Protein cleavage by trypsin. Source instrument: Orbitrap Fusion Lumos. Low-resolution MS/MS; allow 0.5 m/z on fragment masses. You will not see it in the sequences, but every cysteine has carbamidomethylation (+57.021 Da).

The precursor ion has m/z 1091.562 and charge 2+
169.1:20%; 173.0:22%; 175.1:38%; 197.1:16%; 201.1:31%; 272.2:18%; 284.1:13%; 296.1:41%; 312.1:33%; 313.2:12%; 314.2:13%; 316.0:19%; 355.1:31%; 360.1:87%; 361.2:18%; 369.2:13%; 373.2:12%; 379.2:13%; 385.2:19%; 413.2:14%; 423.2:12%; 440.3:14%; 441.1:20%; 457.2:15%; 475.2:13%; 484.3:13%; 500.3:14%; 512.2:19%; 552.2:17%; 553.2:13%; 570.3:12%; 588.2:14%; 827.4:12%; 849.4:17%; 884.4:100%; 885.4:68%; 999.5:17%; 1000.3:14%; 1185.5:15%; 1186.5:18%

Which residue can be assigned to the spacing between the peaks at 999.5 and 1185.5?
The residue matching the gap of 186.0 is tryptophan (W), residue mass 186.1.

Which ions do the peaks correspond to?
173.0 -> a2, 175.1 -> y1, 201.1 -> b2, 296.1 -> b3-H2O, 314.2 -> b3, 360.1 -> y3, 361.2 -> y3 isotope, 385.2 -> b4, 457.2 -> y4-H2O, 475.2 -> y4, 500.3 -> y10++, 570.3 -> y5-H2O, 588.2 -> y5, 827.4 -> y8, 849.4 -> y16++, 884.4 -> y9, 885.4 -> y9 isotope, 999.5 -> y10, 1185.5 -> y11

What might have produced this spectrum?
LSLATPVDEAWDGPAALDGKR
ID confidence: very strong